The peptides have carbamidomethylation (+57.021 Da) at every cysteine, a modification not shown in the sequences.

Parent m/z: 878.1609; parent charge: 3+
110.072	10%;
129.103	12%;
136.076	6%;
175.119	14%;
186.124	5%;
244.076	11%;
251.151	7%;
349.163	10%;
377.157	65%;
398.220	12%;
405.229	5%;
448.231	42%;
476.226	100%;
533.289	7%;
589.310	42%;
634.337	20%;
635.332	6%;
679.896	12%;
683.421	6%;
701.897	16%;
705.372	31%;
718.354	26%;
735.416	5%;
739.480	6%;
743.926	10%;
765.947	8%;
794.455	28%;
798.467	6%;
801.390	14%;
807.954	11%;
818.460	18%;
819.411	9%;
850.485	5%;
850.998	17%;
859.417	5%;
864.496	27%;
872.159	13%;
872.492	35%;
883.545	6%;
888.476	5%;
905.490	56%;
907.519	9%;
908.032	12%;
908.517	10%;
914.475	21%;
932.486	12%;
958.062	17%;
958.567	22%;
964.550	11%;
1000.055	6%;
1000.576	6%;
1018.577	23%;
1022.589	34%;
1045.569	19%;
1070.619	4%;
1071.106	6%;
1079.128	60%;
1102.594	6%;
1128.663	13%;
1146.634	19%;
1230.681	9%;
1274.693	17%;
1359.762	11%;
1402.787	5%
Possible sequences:
#1 [-17.0265]-QQHVIETLIGKKQQISLATQMVR | firm, 99%
Modified residues: cyclisation to pyroglutamate on the N-terminus; Elemental formula: C115H198N34O34S; Calculated mass: 2631.4530 Da; Error: +3.0 ppm; Bonds covered: 19 of 22; From protein: T-complex protein 1 subunit epsilon (CCT5, P48643); Taxon: Homo sapiens
Marked peaks: H immonium 110.07 | y1 175.12 | int(GK) 186.12 | a3 349.16 | b3 377.16 | y3 405.23 | a4 448.23 | b4 476.23 | y4 533.29 | b5 589.31 | y5 634.34 | b12^2 679.90 | y12^2 701.90 | y6 705.37 | b6 718.35 | b13-17^2 735.42 | b13^2 743.93 | y13^2 765.95 | y14^2 794.46 | y21^3 798.47 | b7-18 801.39 | b14^2 807.95 | y7 818.46 | y15^2 851.00 | b15^2 864.50 | precursor-18^3 872.16 | precursor-17^3 872.49 | y8 905.49 | b8-18 914.48 | b8 932.49 | y17^2 958.06 | y17^2 iso1 958.57 | b17^2 964.55 | y9 1018.58 | y18^2 1022.59 | b9 1045.57 | y19-17^2 1070.62 | y19^2 1079.13 | b10 1102.59 | y20^2 1128.66 | y10 1146.63 | b11 1230.68 | y11 1274.69 | y12 1402.79

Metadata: Source organism: Homo sapiens. Enzymatic digestion was performed using trypsin. Ions fragmented via HCD.